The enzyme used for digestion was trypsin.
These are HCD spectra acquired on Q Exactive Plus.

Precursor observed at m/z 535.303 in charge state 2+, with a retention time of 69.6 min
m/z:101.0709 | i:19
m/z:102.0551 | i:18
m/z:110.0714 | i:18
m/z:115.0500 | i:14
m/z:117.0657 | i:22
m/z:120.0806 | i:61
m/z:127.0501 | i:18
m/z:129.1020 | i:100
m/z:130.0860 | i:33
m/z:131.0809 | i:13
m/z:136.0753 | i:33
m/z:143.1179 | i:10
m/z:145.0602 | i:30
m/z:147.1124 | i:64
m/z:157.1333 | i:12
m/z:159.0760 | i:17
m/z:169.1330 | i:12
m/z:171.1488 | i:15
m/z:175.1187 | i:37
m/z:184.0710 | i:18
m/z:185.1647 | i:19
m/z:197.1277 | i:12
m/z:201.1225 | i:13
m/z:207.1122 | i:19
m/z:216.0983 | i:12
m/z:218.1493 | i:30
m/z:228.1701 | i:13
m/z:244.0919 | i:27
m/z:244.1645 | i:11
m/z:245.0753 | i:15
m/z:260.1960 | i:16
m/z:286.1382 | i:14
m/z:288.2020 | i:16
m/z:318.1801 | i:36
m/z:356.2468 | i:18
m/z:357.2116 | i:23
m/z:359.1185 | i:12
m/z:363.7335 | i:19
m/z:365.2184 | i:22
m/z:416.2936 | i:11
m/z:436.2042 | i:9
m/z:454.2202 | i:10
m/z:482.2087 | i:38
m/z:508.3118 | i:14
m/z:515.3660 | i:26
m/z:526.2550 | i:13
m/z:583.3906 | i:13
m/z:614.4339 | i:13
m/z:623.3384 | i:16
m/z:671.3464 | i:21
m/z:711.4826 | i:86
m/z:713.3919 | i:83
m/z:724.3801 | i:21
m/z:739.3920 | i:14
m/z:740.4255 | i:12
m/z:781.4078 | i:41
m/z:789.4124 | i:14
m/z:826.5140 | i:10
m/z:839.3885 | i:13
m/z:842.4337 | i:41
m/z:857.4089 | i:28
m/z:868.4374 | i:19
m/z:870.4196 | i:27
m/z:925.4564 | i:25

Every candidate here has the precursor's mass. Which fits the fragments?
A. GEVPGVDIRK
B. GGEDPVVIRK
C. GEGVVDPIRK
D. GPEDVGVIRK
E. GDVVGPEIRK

B
b and y ions that find a matching peak: 3 for A, 10 for B, 4 for C, 3 for D and 2 for E.

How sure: 0.99
Peak assignments: [(129.1020, "y1-H2O"), (711.4826, "y6"), (147.1124, "y1"), (130.0860, "y1-NH3"), (244.0919, "b3"), (515.3660, "y4"), (102.0551, "imm. E"), (356.2468, "y6++"), (115.0500, "b2"), (614.4339, "y5"), (359.1185, "b4"), (216.0983, "a3"), (416.2936, "y3"), (826.5140, "y7")]